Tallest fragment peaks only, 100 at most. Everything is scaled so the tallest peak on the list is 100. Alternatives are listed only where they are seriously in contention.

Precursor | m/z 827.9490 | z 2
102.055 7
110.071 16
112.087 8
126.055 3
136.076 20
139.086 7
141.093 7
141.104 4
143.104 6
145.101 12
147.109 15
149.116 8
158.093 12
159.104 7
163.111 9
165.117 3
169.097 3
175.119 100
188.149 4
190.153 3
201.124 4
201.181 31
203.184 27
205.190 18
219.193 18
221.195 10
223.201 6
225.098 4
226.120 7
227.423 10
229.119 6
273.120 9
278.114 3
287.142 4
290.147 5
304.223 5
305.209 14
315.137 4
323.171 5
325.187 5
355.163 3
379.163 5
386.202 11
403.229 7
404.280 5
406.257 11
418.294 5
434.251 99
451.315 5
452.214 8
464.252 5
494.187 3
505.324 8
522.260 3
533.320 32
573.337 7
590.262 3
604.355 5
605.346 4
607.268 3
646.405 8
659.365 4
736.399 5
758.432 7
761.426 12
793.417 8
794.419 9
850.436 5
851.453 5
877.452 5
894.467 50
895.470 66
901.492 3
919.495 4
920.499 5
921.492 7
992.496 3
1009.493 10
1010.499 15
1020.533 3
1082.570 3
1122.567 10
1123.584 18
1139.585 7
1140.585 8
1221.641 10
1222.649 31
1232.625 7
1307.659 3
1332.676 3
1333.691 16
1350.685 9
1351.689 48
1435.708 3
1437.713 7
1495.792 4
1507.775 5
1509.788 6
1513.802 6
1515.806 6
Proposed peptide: [iTRAQ8plex]-EVIDTGYGILDR
Estimated probability: 99%
Alternative assignments: none close
Molecular formula: C66[13C]7H119N18[15N]O24 | Mass error: -2.8 ppm | Intensity explained: 45% | Bond coverage: 11 of 11 | Protein match: Protein canopy homolog 3 (CNPY3, A0A8C2Y2G4) | Taxon: Capra hircus | Observed mass: 1653.883 Da
Fragment ions:
imm. E 102.055
imm. R-NH3 112.087
imm. Y 136.076
y1-NH3 158.093
y1 175.119
ID-CO internal 201.124
ID internal 229.119
y2-NH3 273.120
GYG internal 278.114
y2 290.147
cleaved tag 305.209
TGYG internal 379.163
y3-NH3 386.202
y3 403.229
a1 406.257
b1 434.251
a2 505.324
b2 533.320
y5 573.337
b3 646.405
y6 736.399
b4 761.426
y7 793.417
y8-NH3 877.452
y8 894.467
b6-H2O 901.492
b6 919.495
y9 1009.493
b7 1082.570
y10 1122.567
b8 1139.585
b8 M+1 1140.585
y11 1221.641

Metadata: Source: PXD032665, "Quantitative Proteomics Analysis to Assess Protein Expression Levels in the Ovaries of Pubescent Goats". Derived from Capra hircus. The sample: strain: Anhui white goat; material: ovary; itraq mix: prepubertal and pubertal ovaries. enzyme=trypsin. The mass spectrometer used for acquisition was Q Exactive HF.